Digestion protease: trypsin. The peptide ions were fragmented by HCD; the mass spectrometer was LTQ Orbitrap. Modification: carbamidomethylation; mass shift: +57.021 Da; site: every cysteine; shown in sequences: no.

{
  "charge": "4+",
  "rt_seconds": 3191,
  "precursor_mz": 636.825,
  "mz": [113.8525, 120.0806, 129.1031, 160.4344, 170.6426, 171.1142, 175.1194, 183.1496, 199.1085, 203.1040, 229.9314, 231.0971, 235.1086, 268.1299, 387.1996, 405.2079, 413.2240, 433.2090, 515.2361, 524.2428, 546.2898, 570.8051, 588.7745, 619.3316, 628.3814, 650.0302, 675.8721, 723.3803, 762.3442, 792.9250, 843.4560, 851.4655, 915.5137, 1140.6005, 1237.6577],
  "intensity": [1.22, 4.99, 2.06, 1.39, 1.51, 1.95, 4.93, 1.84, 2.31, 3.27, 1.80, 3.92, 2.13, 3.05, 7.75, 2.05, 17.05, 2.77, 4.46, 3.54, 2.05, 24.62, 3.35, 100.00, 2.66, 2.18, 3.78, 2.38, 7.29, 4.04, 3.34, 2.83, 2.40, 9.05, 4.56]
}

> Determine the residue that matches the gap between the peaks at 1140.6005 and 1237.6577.
The residue matching the gap of 97.0572 is proline (P), residue mass 97.0528.

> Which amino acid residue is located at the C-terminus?
It is arginine (R).

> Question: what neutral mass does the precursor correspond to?
The calculation (m/z − 1.00728) × 4 returns 2543.271 Da.

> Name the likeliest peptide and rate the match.
TEM[Oxidation]KQGAPTSFLPPEASQLKPDR (almost certain, 99%)

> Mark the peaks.
- y1, 175.1194
- y3, 387.1996
- y5, 628.3814
- y10, 1140.6005
- y10(2+), 570.8051
- y11, 1237.6577
- y11(2+), 619.3316
- y11(3+), 413.2240
- y12(2+), 675.8721
- y14(2+), 792.9250
- b2, 231.0971
- b7, 762.3442
- b10(2+), 524.2428
- b10-H2O(2+), 515.2361
- b11-H2O(2+), 588.7745
- a2, 203.1040
- internal-PT-CO, 171.1142
- internal-PT, 199.1085
- internal-SF, 235.1086
- internal-PTSF, 433.2090
- internal-PTSFL, 546.2898
- Imm-F, 120.0806

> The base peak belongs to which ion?
The m/z 619.3316 peak is y11(2+), meaning the last 11 residues (PPEASQLKPDR), charge 2+.

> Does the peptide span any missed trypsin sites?
1 skipped, after K4.

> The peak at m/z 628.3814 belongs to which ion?
The ion y5 accounts for m/z 628.3814: the last 5 residues (LKPDR), charge 1+.

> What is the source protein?
Heterogeneous nuclear ribonucleoprotein U-like protein 1 (HNRNPUL1, Q9BUJ2), residues 143 to 165.